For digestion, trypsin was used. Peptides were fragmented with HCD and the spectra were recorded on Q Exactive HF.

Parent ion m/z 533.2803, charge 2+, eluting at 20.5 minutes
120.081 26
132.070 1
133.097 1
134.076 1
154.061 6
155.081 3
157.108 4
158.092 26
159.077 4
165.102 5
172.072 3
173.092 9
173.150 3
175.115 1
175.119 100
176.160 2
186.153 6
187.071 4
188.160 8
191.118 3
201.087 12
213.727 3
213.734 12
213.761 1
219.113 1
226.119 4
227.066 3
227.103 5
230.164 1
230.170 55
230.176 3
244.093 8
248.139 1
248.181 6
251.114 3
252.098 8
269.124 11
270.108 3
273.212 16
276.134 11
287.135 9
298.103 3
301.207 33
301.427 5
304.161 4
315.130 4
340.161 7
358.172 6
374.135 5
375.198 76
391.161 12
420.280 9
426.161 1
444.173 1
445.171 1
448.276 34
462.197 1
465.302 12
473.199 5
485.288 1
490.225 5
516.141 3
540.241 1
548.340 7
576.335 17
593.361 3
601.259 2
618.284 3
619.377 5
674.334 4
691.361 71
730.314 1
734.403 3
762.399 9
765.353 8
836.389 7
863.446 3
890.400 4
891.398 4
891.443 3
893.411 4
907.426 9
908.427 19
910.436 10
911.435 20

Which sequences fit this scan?
[TMT6plex]-AFQDAER 99%

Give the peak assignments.
120.081 [imm(F)], 157.108 [y_1-H2O], 158.092 [y_1-NH3], 159.077 [DA-CO internal], 173.092 [AE-CO internal], 175.119 [y_1], 187.071 [DA internal], 201.087 [AE internal], 230.170 [cleaved tag], 244.093 [QD internal], 248.139 [FQ-CO internal], 273.212 [a_1], 276.134 [FQ internal], 287.135 [y_2-NH3], 301.207 [b_1], 304.161 [y_2], 315.130 [QDA internal], 358.172 [y_3-NH3], 375.198 [y_3], 391.161 [FQD internal], 420.280 [a_2], 444.173 [QDAE internal], 448.276 [b_2], 462.197 [FQDA internal], 473.199 [y_4-NH3], 490.225 [y_4], 548.340 [a_3], 576.335 [b_3], 601.259 [y_5-NH3], 618.284 [y_5], 674.334 [b_4-NH3], 691.361 [b_4], 734.403 [a_5], 762.399 [b_5], 765.353 [y_6], 863.446 [a_6], 891.443 [b_6]